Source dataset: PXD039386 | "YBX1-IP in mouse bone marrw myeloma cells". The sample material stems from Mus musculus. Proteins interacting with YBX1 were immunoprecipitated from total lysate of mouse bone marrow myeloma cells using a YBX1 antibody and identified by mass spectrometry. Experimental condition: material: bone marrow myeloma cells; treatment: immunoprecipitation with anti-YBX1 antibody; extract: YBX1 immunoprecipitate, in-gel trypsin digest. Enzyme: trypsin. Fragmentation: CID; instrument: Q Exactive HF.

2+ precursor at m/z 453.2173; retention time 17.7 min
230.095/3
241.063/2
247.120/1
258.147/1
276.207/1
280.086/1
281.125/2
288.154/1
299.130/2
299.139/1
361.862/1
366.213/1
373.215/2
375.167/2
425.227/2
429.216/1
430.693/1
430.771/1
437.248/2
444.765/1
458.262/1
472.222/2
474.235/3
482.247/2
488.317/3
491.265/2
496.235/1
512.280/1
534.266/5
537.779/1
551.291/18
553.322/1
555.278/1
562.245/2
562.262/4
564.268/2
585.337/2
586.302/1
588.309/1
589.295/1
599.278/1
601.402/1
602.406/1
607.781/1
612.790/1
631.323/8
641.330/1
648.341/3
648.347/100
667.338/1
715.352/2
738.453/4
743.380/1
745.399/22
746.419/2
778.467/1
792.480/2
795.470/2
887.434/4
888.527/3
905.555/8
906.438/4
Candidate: C[+57.0215]PPNYVR - confident, 98%
PTMs: carbamidomethylation on C1
Chemical formula: C39H60N12O11S
Calculated mass: 904.4225 Da
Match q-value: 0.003
Protein match: Fibulin-2 (Fbln2, P37889)
Residues: 1093-1099
Measured neutral mass: 904.420 Da
Peak assignments: y3 = 437.248 | y4 = 551.291 | y5 = 648.347 | y6 = 745.399 | y4-NH3 = 534.266 | y5-NH3 = 631.323 | a2 = 230.095 | internal-PNY = 375.167 | internal-PPNY = 472.222 | internal-PNYV = 474.235